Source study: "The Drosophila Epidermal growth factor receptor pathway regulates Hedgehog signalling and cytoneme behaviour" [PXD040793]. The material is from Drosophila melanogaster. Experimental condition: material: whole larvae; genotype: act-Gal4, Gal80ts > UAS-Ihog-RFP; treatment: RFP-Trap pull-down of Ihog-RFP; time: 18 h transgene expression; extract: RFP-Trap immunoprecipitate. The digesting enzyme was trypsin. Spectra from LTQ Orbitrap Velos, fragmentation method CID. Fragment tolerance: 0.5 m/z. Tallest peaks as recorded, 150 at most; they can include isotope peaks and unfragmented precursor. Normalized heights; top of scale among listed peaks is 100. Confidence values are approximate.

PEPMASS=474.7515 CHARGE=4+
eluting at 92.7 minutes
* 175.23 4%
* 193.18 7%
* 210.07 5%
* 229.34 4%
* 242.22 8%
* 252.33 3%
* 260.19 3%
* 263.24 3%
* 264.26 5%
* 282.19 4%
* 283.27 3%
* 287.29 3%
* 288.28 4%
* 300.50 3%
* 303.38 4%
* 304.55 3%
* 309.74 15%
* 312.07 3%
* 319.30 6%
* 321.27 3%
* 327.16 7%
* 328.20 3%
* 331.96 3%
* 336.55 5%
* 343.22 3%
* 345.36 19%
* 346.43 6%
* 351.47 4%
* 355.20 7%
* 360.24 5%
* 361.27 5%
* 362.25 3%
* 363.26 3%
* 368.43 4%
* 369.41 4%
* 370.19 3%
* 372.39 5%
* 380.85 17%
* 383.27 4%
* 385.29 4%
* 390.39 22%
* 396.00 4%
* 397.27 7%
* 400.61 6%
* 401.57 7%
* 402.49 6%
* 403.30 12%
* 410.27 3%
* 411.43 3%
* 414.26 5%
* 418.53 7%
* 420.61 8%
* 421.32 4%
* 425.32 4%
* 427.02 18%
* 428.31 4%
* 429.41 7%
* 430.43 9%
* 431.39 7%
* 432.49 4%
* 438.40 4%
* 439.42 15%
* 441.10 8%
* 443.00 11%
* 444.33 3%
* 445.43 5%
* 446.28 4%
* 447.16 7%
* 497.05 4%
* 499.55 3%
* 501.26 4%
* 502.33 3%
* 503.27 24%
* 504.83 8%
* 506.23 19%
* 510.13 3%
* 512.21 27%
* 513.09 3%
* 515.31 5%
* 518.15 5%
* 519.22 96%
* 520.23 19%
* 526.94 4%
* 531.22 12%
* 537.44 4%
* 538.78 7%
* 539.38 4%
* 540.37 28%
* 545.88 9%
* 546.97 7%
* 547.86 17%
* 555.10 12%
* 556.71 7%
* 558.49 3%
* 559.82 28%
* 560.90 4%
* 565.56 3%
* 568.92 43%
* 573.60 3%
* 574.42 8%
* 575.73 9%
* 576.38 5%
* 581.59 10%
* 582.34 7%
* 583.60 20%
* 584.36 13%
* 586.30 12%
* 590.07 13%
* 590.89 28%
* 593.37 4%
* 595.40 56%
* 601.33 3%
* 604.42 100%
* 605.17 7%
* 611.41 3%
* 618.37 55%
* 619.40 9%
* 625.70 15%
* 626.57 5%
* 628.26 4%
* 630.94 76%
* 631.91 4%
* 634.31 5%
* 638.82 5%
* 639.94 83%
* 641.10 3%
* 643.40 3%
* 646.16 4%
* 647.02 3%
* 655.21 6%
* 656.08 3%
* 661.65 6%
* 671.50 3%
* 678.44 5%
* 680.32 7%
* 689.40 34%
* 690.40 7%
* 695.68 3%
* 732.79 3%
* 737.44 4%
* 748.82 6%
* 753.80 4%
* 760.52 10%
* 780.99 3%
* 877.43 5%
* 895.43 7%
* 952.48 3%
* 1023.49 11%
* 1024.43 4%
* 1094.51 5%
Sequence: GAGTIDASHAAAIAAVEAATK
P(correct): 99%
Chemical formula: C80H134N24O29
Error: +1.1 ppm
Intensity explained: 51%
Bond coverage: 11 of 20
Source protein: Pyruvate kinase (Pyk, O62619)
Protein positions: 404-424
Residues the ladder does not order: G1-A2, G3-D6, S8-A11, A19-K21
Peaks accounted for:
* 309.74 = y6 2+
* 319.30 = y3
* 345.36 = y7 2+
* 380.85 = y8 2+
* 390.39 = y4
* 503.27 = b12-H2O 2+
* 512.21 = b12 2+
* 515.31 = b6
* 519.22 = y5
* 520.23 = y5 isotope
* 559.82 = b13-H2O 2+
* 568.92 = b13 2+
* 586.30 = b7
* 590.07 = y19 3+
* 595.40 = b14-H2O 2+
* 604.42 = b14 2+
* 618.37 = y6
* 619.40 = y6 isotope
* 630.94 = b15-H2O 2+
* 639.94 = b15 2+
* 689.40 = y7
* 690.40 = y7 isotope
* 760.52 = y8
* 952.48 = b11
* 1023.49 = b12
* 1024.43 = b12 isotope